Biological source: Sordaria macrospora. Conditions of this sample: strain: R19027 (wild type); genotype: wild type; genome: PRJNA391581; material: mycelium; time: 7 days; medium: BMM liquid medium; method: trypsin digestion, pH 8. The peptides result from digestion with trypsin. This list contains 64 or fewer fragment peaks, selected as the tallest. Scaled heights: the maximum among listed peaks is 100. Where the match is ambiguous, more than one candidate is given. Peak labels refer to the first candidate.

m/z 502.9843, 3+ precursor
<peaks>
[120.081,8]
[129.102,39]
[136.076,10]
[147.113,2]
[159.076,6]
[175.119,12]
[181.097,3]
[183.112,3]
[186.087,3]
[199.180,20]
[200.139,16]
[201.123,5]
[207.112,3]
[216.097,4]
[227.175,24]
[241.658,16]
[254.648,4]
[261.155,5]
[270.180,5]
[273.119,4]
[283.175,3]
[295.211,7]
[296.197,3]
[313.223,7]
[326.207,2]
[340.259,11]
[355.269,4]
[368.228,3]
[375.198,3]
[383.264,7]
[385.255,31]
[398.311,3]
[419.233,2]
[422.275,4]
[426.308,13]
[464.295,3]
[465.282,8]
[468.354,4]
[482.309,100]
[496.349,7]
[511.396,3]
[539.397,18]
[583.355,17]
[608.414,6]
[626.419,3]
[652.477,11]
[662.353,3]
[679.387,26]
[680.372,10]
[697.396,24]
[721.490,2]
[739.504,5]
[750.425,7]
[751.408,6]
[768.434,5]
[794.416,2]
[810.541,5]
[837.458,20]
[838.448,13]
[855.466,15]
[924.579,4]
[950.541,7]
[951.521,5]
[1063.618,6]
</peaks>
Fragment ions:
  175.119 y1 +R
  385.255 y3 +PL
  482.309 y4 +P
  241.658 y4++
  583.355 y5 +T
  697.396 y6 +N
  768.434 y7 +A
  855.466 y8 +S
  200.139 b2 +AK
  313.223 b3 +L
  426.308 b4 +I
  539.397 b5 +L
  652.477 b6 +I
  739.504 b7 +S
  810.541 b8 +A
  924.579 b9 +N
  368.228 y3-NH3
  464.295 y4-H2O
  465.282 y4-NH3
  283.175 y5-H2O++
  679.387 y6-H2O
  680.372 y6-NH3
  750.425 y7-H2O
  751.408 y7-NH3
  837.458 y8-H2O
  838.448 y8-NH3
  419.233 y8-H2O++
  950.541 y9-H2O
  951.521 y9-NH3
  1063.618 y10-H2O
  183.112 b2-NH3
  295.211 b3-H2O
  296.197 b3-NH3
  721.490 b7-H2O
  398.311 a4
  511.396 a5
  159.076 int. SA
  186.087 int. AN
  199.180 int. LI-CO
  201.123 int. IS
  216.097 int. NT
  227.175 int. LI
  273.119 int. SAN
  340.259 int. LIL
  355.269 int. KLI
  468.354 int. KLIL
Putative peptide: AKLILISANTPPLR
Estimated probability: 0.99
Mods: none
Formula: C69H123N19O18
Mass error: +1.1 ppm
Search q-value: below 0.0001
From protein: Ribosomal protein eL8/eL30/eS12/Gadd45 domain-containing protein (SMACR_05515, A0A8S8ZXR1)
Observed mass: 1505.931 Da